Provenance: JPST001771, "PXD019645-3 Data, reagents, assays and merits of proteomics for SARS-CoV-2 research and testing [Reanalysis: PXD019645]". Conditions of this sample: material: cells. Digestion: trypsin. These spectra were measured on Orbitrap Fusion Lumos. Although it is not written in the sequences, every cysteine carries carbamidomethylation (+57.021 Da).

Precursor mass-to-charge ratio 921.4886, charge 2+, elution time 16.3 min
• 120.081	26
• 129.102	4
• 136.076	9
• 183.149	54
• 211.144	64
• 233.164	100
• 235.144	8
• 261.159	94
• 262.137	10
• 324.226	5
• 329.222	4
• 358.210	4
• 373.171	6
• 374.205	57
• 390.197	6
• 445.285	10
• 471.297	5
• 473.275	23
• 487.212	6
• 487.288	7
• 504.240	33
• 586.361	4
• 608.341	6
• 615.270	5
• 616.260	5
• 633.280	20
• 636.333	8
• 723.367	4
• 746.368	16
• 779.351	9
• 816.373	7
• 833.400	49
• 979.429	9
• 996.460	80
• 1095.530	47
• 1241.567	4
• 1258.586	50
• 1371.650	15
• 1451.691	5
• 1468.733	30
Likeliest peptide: LFLPLYVYSLENQDK [confident, 99%]
Calculated monoisotopic mass: 1840.9611 Da
Explained intensity: 93%
Backbone bonds with an ion: 12 of 14
Neutral mass: 1840.963 Da
Order taken from the database: L1-F2, D14-K15
Matched peaks: y2 (262.137); y3 (390.197); y4 (504.240); y5 (633.280); y6 (746.368); y7 (833.400); y8 (996.460); y9 (1095.530); y10 (1258.586); y12 (1468.733); b2 (261.159); b4 (471.297); y1-H2O (129.102); y3-NH3 (373.171); y4-NH3 (487.212); y5-H2O (615.270); y5-NH3 (616.260); y7-NH3 (816.373); y8-NH3 (979.429); y10-NH3 (1241.567); y12-NH3 (1451.691); a2 (233.164); int. LP-CO (183.149); int. LP (211.144); int. LPL (324.226); int. FLP (358.210); int. PLY (374.205); int. PLYV (473.275); int. LPLY (487.288); int. PLYVYS (723.367); imm(F) (120.081); imm(Y) (136.076)